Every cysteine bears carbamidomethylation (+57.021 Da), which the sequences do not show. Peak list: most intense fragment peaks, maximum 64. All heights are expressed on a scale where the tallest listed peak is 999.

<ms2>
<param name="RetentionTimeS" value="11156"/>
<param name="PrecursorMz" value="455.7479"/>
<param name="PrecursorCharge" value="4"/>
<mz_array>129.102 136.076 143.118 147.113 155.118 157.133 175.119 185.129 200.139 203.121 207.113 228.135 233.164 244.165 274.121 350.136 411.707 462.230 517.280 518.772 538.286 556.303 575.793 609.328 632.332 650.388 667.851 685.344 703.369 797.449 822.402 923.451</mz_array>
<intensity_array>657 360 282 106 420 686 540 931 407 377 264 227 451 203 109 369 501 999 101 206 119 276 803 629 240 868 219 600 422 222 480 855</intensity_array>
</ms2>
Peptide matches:
* IAVMAALNITHEMLHR - very high, 99%
PTMs: none; Elemental formula: C79H134N24O21S2; Theoretical neutral mass: 1818.9597 Da; Precursor mass error: +1.5 ppm; Cleavages seen: 11 of 15; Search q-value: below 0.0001; Observed mass: 1818.962 Da; Residues whose order the peaks leave open: I1-A2, V3-M4, M13-H15
Explained peaks: 175.119 y1, 556.303 y4, 685.344 y5, 822.402 y6, 411.707 y6^2, 923.451 y7, 462.230 y7^2, 518.772 y8^2, 575.793 y9^2, 632.332 y10^2, 667.851 y11^2, 703.369 y12^2, 185.129 b2, 157.133 a2, 200.139 LN-28 internal, 228.135 LN internal, 274.121 MAA internal

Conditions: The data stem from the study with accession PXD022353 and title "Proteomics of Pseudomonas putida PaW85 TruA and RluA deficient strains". Organism(s): Pseudomonas putida KT2440. Protein cleavage by trypsin. Mass spectrometer: LTQ Orbitrap XL.